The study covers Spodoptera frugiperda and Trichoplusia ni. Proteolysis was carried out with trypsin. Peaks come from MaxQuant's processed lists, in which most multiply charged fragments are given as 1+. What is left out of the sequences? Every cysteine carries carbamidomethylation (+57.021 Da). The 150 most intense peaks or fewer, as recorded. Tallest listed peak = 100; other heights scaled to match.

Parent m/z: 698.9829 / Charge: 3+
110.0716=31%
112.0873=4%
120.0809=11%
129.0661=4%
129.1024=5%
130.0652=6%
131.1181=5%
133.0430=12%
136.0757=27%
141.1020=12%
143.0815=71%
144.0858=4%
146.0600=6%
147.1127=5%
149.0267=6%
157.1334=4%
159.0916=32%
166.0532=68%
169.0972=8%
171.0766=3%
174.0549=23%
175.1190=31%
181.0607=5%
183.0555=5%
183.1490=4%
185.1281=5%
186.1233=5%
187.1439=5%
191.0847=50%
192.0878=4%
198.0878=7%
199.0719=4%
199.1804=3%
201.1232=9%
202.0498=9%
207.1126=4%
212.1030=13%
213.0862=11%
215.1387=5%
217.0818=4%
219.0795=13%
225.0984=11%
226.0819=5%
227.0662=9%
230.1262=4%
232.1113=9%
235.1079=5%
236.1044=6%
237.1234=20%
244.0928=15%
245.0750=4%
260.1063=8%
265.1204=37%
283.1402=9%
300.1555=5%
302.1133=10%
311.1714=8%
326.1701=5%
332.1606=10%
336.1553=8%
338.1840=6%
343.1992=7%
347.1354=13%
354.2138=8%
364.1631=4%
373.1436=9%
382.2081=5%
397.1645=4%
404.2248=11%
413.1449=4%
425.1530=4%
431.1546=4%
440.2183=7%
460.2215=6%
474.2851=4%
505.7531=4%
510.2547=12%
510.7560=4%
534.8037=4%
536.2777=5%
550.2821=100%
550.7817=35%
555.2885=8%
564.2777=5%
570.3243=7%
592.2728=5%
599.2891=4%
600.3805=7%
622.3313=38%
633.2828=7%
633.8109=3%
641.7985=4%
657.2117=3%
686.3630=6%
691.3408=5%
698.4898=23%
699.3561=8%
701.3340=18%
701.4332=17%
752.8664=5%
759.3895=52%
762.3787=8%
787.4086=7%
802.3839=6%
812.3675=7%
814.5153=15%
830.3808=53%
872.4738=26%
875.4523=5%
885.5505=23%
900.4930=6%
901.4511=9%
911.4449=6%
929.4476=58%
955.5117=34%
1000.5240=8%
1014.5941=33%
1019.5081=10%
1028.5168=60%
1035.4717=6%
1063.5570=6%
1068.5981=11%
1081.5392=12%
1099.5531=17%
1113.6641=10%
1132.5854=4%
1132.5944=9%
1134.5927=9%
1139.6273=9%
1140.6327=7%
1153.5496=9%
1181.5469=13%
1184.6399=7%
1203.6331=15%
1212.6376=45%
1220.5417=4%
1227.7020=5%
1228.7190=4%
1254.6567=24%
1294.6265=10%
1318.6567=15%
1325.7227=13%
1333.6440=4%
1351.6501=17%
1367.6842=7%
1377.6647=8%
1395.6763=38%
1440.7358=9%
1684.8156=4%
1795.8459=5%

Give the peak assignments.
110.0716 = imm. H | 112.0873 = imm. R-NH3 | 120.0809 = imm. F | 159.0916 = imm. W | 175.1190 = y1 | 191.0847 = a2 | 192.0878 = a2 M+1 | 219.0795 = b2 | 300.1555 = DAL internal | 332.1606 = ALM[Oxidation] internal | 347.1354 = b3 | 404.2248 = y3 | 413.1449 = DEW-H2O internal | 431.1546 = DEW internal | 510.2547 = y8++ | 510.7560 = y8++ M+1 | 622.3313 = y5 | 752.8664 = y12++ | 759.3895 = y6 | 872.4738 = y7 | 955.5117 = y8-CH4SO | 1019.5081 = y8 | 1068.5981 = y9-CH4SO | 1132.5944 = y9 | 1139.6273 = y10-CH4SO | 1140.6327 = y10-CH4SO M+1 | 1203.6331 = y10 | 1254.6567 = y11-CH4SO | 1318.6567 = y11 | 1440.7358 = y12-CH4SO | 1684.8156 = y14-CH4SO

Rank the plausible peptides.
SMQDEWDALM[Oxidation]LHAFTQR
Conf.: 0.99

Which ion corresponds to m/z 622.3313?
Peak at m/z 622.3313, assigned y5: the last 5 residues (AFTQR), charge 1+.